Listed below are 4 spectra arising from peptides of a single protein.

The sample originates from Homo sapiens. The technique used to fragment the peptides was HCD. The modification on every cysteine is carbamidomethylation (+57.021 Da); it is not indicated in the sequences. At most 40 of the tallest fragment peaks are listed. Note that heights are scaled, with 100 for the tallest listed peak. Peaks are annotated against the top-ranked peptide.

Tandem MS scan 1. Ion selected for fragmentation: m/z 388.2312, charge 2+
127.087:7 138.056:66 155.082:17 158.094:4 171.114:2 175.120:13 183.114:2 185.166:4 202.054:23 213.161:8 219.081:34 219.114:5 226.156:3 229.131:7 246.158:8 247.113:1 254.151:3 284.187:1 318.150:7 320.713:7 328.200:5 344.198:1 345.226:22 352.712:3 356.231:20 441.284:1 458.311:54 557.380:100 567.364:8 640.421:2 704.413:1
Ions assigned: 175.120 is y1 +R | 246.158 is y2 +A | 345.226 is y3 +V | 458.311 is y4 +L | 557.380 is y5 +V | 704.413 is y6 +M(+15.99) | 352.712 is y6 2+ | 219.081 is b2 +AM(+15.99) | 318.150 is b3 +V | 158.094 is y1-NH3 | 229.131 is y2-NH3 | 328.200 is y3-NH3 | 441.284 is y4-NH3 | 640.421 is y6-CH4SO | 320.713 is y6-CH4SO 2+ | 344.198 is y6-NH3 2+ | 155.082 is b2-CH4SO | 254.151 is b3-CH4SO | 356.231 is p-CH4SO 2+ | 171.114 is internal VA | 185.166 is internal VL-CO | 213.161 is internal VL | 247.113 is internal M(+15.99)V
Best candidate: AM(+15.99)VLVAR (99%)

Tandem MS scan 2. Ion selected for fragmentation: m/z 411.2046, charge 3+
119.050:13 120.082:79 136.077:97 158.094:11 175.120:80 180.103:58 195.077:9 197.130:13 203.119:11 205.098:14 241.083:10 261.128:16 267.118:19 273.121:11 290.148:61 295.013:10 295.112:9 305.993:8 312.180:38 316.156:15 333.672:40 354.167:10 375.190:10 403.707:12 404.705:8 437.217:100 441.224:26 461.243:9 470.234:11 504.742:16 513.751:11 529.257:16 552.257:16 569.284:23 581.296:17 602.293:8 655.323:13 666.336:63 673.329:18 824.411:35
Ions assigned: 175.120 is y1 +R | 312.180 is y2 +H | 441.224 is y3 +E | 569.284 is y4 +Q | 666.336 is y5 +P | 333.672 is y5 2+ | 824.411 is y7 +GT | 261.128 is b2 +IM(+15.99) | 158.094 is y1-NH3 | 552.257 is y4-NH3 | 375.190 is y6-H2O 2+ | 197.130 is b2-CH4SO | 205.098 is internal FG | 267.118 is internal M(+15.99)F-CO | 295.112 is internal M(+15.99)F | 120.082 is immonium F
Best candidate: IM(+15.99)FGTPQEHR (99%)

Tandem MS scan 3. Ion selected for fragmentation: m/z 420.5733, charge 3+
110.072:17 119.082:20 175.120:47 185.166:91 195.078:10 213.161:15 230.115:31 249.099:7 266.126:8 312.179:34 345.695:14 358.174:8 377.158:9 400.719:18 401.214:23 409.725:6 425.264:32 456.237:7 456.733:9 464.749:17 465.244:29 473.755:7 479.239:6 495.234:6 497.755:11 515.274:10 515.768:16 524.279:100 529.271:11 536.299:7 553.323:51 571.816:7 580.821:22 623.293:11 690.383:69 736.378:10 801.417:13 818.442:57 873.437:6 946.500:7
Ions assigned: 175.120 is y1 +R | 312.179 is y2 +H | 425.264 is y3 +I | 553.323 is y4 +Q | 690.383 is y5 +H | 345.695 is y5 2+ | 818.442 is y6 +Q | 409.725 is y6 2+ | 946.500 is y7 +Q | 473.755 is y7 2+ | 524.279 is y8 2+ +T | 580.821 is y9 2+ +I | 213.161 is b2 +VI | 536.299 is y4-NH3 | 801.417 is y6-NH3 | 401.214 is y6-NH3 2+ | 465.244 is y7-NH3 2+ | 515.274 is y8-H2O 2+ | 515.768 is y8-NH3 2+ | 571.816 is y9-H2O 2+ | 185.166 is a2 | 230.115 is internal TQ | 266.126 is internal QH | 358.174 is internal TQQ | 495.234 is internal TQQH | 110.072 is immonium H
Best candidate: VITQQHQIHR (99%)

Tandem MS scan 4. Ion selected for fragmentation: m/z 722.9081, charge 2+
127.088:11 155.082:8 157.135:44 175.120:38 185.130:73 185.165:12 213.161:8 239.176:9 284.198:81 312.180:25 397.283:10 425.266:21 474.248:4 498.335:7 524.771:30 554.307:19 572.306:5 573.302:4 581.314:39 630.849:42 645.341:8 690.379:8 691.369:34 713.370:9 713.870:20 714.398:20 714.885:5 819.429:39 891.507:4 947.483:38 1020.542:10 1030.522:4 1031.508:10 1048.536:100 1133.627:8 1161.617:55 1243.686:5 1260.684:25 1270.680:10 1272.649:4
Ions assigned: 175.120 is y1 +R | 312.180 is y2 +H | 425.266 is y3 +I | 554.307 is y4 +Q(+0.98) | 691.369 is y5 +H | 819.429 is y6 +Q | 947.483 is y7 +Q | 474.248 is y7 2+ | 1048.536 is y8 +T | 524.771 is y8 2+ | 1161.617 is y9 +I | 581.314 is y9 2+ | 1260.684 is y10 +V | 630.849 is y10 2+ | 185.130 is b2 +AI | 284.198 is b3 +V | 397.283 is b4 +I | 498.335 is b5 +T | 891.507 is b8 +QQH | 1020.542 is b9 +Q(+0.98) | 1133.627 is b10 +I | 1030.522 is y8-H2O | 1031.508 is y8-NH3 | 572.306 is y9-H2O 2+ | 157.135 is a2 | 714.398 is p-NH3 2+ | 185.165 is internal IV-CO | 213.161 is internal IV
Best candidate: AIVITQQHQ(+0.98)IHR (99%)

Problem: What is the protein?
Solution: Nuclear receptor coactivator 5 (NCOA5, Q9HCD5).

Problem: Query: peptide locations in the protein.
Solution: AIVITQQHQIHR (253-264), VITQQHQIHR (255-264), IMFGTPQEHR (270-279), AMVLVAR (286-292).

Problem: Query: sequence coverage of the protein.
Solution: 29 of 579 amino acid residues (5%).